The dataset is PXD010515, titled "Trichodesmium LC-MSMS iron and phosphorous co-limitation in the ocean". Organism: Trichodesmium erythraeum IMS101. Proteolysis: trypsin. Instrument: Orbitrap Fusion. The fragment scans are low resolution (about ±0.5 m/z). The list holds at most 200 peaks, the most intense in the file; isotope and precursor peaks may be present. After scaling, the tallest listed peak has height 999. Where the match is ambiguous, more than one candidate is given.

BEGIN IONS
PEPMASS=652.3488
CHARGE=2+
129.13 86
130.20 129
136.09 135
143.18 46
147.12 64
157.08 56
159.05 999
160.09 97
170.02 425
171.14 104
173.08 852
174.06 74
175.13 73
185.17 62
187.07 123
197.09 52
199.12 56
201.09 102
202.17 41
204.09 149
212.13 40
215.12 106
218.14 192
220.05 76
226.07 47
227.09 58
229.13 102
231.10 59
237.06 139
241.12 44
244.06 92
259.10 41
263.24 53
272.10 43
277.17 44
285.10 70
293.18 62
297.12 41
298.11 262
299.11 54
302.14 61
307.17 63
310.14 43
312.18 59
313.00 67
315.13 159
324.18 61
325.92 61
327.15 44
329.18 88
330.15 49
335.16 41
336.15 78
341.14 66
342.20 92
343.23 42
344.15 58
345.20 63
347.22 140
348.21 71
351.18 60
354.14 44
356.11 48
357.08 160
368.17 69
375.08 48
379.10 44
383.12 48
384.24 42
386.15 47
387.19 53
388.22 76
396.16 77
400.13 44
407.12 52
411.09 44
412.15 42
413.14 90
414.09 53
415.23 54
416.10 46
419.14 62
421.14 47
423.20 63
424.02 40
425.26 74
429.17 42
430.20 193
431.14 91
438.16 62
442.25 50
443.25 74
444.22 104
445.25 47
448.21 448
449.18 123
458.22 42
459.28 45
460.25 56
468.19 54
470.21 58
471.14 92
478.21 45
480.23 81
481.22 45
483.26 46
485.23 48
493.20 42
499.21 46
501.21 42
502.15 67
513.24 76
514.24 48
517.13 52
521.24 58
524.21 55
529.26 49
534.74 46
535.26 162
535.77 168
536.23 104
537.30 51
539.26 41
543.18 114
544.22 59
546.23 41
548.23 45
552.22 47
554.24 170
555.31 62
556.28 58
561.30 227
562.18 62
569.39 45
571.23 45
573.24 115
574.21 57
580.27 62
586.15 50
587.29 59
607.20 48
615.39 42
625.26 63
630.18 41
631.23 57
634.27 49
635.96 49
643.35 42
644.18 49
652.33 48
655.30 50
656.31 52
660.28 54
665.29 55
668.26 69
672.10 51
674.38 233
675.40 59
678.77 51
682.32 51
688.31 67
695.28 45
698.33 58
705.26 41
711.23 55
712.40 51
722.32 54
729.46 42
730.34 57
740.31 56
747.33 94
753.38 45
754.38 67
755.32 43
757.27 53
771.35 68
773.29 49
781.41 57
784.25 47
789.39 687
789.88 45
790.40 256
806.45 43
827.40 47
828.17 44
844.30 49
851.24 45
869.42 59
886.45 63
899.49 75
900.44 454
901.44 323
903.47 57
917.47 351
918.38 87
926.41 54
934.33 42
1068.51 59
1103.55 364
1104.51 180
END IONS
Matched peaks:
m/z 147.12: y1+
m/z 218.14: y2+
m/z 347.22: y3+
m/z 448.21: y4+
m/z 561.30: y5+
m/z 674.38: y6+
m/z 789.39: y7+
m/z 917.47: y8+
m/z 1103.55: y9+
m/z 201.09: b2+
m/z 387.19: b3+
m/z 129.13: y1-H2O+
m/z 329.18: y3-H2O+
m/z 430.20: y4-H2O+
m/z 899.49: y8-H2O+
m/z 900.44: y8-NH3+
m/z 1068.51: b9-H2O+
m/z 173.08: a2+
m/z 159.05: Imm-W
m/z 449.18: y4+ isotope
m/z 562.18: y5+ isotope
m/z 675.40: y6+ isotope
m/z 901.44: y8-NH3+ isotope
m/z 918.38: y8+ isotope
m/z 1104.51: y9+ isotope
Sequence: SIWQDLLTEAK (confidence 0.99)
Elemental formula: C59H94N14O19; Mass error: +0.8 ppm; Residues the ladder does not order: S1-I2